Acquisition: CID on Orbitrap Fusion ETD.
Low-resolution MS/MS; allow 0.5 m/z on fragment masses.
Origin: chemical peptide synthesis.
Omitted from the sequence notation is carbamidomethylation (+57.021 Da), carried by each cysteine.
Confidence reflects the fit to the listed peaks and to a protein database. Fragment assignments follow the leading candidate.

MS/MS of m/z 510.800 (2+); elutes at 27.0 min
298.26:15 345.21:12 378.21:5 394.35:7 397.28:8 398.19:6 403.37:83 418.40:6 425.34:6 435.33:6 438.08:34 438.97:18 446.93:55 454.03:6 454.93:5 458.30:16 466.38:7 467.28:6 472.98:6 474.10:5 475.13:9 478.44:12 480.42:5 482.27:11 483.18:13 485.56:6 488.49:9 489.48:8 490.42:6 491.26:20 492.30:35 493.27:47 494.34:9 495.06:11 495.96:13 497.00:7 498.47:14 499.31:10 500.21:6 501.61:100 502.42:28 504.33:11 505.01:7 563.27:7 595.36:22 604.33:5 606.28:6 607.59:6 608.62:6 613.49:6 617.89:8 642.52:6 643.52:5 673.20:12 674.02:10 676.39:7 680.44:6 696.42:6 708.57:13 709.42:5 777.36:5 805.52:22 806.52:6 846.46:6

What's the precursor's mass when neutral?
1019.585 Da = 2 × (m/z − 1.00728).

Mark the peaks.
345.21: y3 +AVR
458.30: y4 +L
595.36: y5 +H
298.26: y5(2+)
708.57: y6 +L
805.52: y7 +P
403.37: y7(2+)
446.93: y8(2+) +S
482.27: y9(2+) +A
563.27: b6
676.39: b7 +L
846.46: b9 +AV
501.61: precursor-18(2+)
709.42: y6 iso1
806.52: y7 iso1

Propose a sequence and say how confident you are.
GASPLHLAVR (0.99)

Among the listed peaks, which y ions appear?
y3, y4, y5, y6, y7, y8 and y9.